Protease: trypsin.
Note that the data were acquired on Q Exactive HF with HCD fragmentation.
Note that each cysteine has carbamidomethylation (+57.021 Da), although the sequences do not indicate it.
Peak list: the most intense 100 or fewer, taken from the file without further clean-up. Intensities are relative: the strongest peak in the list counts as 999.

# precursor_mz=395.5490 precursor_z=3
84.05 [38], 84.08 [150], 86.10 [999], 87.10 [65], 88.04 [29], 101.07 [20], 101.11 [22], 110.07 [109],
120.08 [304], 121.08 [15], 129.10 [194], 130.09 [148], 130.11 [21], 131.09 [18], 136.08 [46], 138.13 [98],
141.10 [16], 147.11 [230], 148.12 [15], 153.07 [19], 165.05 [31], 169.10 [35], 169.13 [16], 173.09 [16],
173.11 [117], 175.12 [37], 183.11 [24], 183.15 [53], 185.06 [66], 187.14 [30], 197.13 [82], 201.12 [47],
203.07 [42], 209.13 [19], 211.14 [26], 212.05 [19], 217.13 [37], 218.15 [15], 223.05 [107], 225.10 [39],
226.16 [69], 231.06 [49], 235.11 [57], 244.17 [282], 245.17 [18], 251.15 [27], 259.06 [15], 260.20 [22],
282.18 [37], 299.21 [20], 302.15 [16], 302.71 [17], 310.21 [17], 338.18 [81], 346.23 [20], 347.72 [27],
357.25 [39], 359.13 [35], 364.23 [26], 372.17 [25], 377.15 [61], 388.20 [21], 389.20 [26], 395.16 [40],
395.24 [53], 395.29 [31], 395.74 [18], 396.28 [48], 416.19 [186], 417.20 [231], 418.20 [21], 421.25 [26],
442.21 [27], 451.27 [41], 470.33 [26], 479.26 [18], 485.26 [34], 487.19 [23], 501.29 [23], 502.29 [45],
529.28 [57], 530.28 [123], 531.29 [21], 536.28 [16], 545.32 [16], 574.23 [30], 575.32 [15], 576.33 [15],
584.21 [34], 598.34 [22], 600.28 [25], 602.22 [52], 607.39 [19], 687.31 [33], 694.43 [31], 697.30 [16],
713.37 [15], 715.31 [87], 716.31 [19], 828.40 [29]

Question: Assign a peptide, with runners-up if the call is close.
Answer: IDDFSHLLPK, 0.99

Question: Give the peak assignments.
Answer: 84.08 -> Imm-K-NH3; 86.10 -> Imm-L/I; 87.10 -> Imm-L/I iso1; 88.04 -> Imm-D; 101.11 -> Imm-K; 110.07 -> Imm-H; 120.08 -> Imm-F; 121.08 -> Imm-F iso1; 129.10 -> y1-H2O; 130.09 -> y1-NH3; 130.11 -> y1-H2O iso1; 131.09 -> y1-NH3 iso1; 147.11 -> y1; 148.12 -> y1 iso1; 183.15 -> internal LP-CO; 201.12 -> a2; 203.07 -> internal DD-CO; 211.14 -> internal LP; 225.10 -> internal SH; 226.16 -> y2-H2O; 231.06 -> internal DD; 235.11 -> internal FS; 244.17 -> y2; 245.17 -> y2 iso1; 251.15 -> internal HL; 338.18 -> internal SHL; 347.72 -> y6²⁺; 357.25 -> y3; 364.23 -> internal HLL; 372.17 -> internal FSH; 421.25 -> y7²⁺; 451.27 -> internal SHLL; 470.33 -> y4; 487.19 -> internal DFSH; 536.28 -> y9²⁺; 607.39 -> y5; 687.31 -> a6; 694.43 -> y6; 697.30 -> b6-H2O; 715.31 -> b6; 716.31 -> b6 iso1; 828.40 -> b7

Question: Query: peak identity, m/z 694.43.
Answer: The peak at m/z 694.43 comes from y6, that is, the last 6 residues (SHLLPK), charge 1+.